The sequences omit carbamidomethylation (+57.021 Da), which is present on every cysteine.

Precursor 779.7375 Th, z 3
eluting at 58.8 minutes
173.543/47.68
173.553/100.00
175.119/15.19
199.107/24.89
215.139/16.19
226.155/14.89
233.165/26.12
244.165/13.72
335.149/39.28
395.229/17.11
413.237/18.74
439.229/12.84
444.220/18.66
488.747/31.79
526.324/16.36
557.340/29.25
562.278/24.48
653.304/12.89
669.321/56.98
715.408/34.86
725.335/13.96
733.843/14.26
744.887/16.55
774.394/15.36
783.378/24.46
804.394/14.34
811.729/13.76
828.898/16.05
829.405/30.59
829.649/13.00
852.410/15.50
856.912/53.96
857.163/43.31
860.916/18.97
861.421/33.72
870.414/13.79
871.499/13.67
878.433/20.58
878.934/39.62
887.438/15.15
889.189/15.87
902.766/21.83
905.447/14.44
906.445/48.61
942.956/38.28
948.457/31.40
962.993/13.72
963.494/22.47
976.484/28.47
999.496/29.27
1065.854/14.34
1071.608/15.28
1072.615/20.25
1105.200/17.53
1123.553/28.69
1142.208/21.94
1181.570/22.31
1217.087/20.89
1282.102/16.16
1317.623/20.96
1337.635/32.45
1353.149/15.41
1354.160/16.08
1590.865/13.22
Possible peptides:
  TPTLIVFVEPQGGHQGILDCR [0.99]
Mods: only the fixed ones
Share of listed intensity explained: 29%
Source protein: Sialoadhesin (Siglec1, Q62230)
Residues: 1533-1553
Protein's organism: Mus musculus
Measured neutral mass: 2336.191 Da
Order not shown by the fragments: T1-P2, T3-L4, P10-H14, Q15-D19
Marked peaks: 175.12 y1, 335.15 y2, 861.42 y7, 1337.64 y12, 669.32 y12 2+, 733.84 y13 2+, 783.38 y14 2+, 856.91 y15 2+, 906.45 y16 2+, 962.99 y17 2+, 199.11 b2, 413.24 b4, 526.32 b5, 725.34 y13-NH3 2+, 395.23 b4-H2O, 963.49 y17 2+ M+1

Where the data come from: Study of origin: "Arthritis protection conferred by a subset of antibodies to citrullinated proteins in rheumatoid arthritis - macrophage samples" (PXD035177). Origin (species): Mus musculus. Sample conditions: material: macrophage protein extract; treatment: LPS stimulation overnight; dose: 500 ng/ml LPS; extract: immunoprecipitation with biotinylated monoclonal antibody. For digestion, trypsin was used. Spectra were acquired by HCD fragmentation; the instrument was Orbitrap Fusion Lumos.